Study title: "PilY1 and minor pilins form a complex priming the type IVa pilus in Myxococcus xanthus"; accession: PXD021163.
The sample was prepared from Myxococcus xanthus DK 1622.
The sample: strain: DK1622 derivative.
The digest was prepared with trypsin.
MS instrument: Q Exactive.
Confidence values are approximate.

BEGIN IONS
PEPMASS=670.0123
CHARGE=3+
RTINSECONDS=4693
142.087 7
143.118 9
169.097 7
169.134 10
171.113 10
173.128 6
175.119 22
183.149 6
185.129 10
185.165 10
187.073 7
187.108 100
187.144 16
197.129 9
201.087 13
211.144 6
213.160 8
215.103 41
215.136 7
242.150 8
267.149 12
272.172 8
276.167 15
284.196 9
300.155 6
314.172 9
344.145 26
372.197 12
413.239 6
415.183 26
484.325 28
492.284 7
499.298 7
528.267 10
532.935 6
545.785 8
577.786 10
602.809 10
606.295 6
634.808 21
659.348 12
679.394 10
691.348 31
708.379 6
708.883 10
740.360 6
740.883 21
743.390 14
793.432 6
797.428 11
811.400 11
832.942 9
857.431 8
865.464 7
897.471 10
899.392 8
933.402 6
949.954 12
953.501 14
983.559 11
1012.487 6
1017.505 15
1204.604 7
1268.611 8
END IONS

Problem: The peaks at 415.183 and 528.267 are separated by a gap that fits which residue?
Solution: The peaks are 113.084 apart, matching leucine or isoleucine (L/I) with residue mass 113.084.

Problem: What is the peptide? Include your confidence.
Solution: DVEALVLGGHGDDM[Oxidation]VPLVR (firm, 99%)

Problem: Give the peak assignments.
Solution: 143.12 (internal LG-CO), 169.13 (internal VP-CO), 171.11 (internal LG), 175.12 (y1), 183.15 (internal PL-CO), 185.13 (internal AL), 185.17 (internal LV-CO), 187.11 (a2), 197.13 (internal VP), 201.09 (internal EA), 211.14 (internal PL), 213.16 (internal LV), 215.10 (b2), 284.20 (internal ALV), 300.16 (internal VEA), 314.17 (internal EAL), 344.15 (b3), 413.24 (internal VEAL), 415.18 (b4), 484.33 (y4), 528.27 (b5), 545.79 (y10-CH4SO^2), 577.79 (y10^2), 602.81 (y12-CH4SO^2), 606.30 (y11^2), 634.81 (y12^2), 659.35 (y13-CH4SO^2), 691.35 (y13^2), 708.88 (y14-CH4SO^2), 740.88 (y14^2), 832.94 (y16^2), 865.46 (y17-CH4SO^2), 897.47 (y17^2), 953.50 (y9-CH4SO), 1017.51 (y9), 1204.60 (y12-CH4SO), 1268.61 (y12)

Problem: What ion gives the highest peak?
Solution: m/z 187.108 is due to a2, that is, the first 2 residues (DV), charge 1+, minus CO.